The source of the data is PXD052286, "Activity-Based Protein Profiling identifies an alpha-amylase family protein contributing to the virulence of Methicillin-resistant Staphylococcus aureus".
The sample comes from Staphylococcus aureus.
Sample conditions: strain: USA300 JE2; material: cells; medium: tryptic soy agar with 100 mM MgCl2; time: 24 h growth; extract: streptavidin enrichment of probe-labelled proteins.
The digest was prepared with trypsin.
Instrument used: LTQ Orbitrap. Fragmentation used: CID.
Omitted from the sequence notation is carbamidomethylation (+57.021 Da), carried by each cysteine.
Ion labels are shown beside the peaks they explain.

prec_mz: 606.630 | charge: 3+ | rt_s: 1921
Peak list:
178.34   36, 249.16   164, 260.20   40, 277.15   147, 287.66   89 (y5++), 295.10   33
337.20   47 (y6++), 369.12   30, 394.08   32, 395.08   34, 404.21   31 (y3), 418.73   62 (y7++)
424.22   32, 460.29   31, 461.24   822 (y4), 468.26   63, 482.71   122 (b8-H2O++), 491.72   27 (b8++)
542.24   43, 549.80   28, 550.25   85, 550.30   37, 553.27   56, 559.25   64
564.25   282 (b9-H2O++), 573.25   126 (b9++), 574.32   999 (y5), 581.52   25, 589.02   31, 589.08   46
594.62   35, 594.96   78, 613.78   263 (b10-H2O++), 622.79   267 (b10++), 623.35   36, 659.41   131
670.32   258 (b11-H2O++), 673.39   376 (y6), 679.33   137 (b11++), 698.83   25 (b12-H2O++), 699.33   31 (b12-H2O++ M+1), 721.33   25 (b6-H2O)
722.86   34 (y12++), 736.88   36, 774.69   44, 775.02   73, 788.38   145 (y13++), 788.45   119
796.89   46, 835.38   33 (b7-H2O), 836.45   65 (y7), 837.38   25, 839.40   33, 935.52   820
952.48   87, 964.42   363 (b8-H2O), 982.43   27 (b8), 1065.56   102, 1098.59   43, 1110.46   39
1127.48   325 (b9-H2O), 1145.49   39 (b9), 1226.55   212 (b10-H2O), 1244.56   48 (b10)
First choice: EIMDHLNEYVIGQEK
Certainty: 0.99
Elemental formula: C79H124N20O27S; Monoisotopic mass: 1816.8665 Da; Matched intensity: 65%; From protein: ATP-dependent Clp protease ATP-binding subunit ClpX (clpX, P63789); Location: 66-80